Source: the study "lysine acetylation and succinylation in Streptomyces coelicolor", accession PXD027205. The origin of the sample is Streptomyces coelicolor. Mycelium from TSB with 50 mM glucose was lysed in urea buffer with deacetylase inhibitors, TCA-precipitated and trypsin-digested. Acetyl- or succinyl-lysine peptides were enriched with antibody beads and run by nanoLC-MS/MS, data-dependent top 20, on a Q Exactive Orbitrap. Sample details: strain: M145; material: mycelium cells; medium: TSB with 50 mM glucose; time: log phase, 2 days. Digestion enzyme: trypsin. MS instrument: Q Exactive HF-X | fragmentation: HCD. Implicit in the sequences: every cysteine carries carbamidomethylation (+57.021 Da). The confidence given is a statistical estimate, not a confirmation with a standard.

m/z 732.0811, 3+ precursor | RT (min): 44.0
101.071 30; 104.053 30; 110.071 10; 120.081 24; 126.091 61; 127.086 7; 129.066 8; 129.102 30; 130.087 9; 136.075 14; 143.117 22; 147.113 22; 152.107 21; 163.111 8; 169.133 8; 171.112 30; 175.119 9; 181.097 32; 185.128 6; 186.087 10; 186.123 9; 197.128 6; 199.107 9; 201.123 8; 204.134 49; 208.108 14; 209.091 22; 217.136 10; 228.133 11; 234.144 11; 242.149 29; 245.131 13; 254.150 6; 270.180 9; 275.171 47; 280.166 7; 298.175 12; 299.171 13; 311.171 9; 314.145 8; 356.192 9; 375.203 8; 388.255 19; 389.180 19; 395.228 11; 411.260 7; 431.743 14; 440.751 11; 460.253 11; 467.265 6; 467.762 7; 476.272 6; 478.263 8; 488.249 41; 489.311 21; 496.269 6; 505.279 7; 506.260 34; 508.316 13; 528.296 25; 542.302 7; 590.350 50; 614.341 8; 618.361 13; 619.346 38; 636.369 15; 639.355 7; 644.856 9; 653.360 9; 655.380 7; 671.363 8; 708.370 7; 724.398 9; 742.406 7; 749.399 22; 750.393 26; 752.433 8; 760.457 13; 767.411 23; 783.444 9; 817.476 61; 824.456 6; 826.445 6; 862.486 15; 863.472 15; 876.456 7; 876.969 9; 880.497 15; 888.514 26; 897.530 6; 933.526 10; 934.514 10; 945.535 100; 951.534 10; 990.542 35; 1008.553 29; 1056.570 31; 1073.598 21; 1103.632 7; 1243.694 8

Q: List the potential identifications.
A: QPPTVIMLAGLQGAGK[+42.0106]TTLAGK (confidence 0.99)

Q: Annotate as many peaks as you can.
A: y1 +K at 147.113 | y2 +G at 204.134 | y3 +A at 275.171 | y4 +L at 388.255 | y6 +TT at 590.350 | y7 +K[+42.0106] at 760.457 | y8 +G at 817.476 | y9 +A at 888.514 | y10 +G at 945.535 | y11 +Q at 1073.598 | y13 +GL at 1243.694 | b6 at 636.369 | b7 +M at 767.411 | b8 +L at 880.497 | b9 +A at 951.534 | b10 +G at 1008.553 | y1-H2O at 129.102 | y1-NH3 at 130.087 | y2-H2O at 186.123 | y11-NH3 at 1056.570 | y11-H2O^2 at 528.296 | b2-H2O at 208.108 | b2-NH3 at 209.091 | b5-H2O at 505.279 | b5-NH3 at 506.260 | b6-H2O at 618.361 | b6-NH3 at 619.346 | b7-H2O at 749.399 | b8-H2O at 862.486 | b8-NH3 at 863.472 | b9-H2O at 933.526 | b9-NH3 at 934.514 | b10-H2O at 990.542 | b11-H2O at 1103.632 | a1 at 101.071 | AG internal at 129.066 | GL internal at 171.112 | PT-H2O internal at 181.097 | LA internal at 185.128 | QG internal at 186.087 | PT internal at 199.107 | TV internal at 201.123 | IM-CO internal at 217.136 | GK[+42.0106] internal at 228.133 | LQ internal at 242.149 | IM internal at 245.131 | PTV-H2O internal at 280.166 | PTV internal at 298.175 | GLQ internal at 299.171 | QGAG internal at 314.145 | GLQG internal at 356.192 | PPTV internal at 395.228 | PTVI internal at 411.260 | PPTVI internal at 508.316 | PTVIM internal at 542.302 | PPTVIM internal at 639.355 | PTVIML internal at 655.380 | imm. M at 104.053 | imm. K(ac)-NH3 at 126.091 | imm. K(ac) at 143.117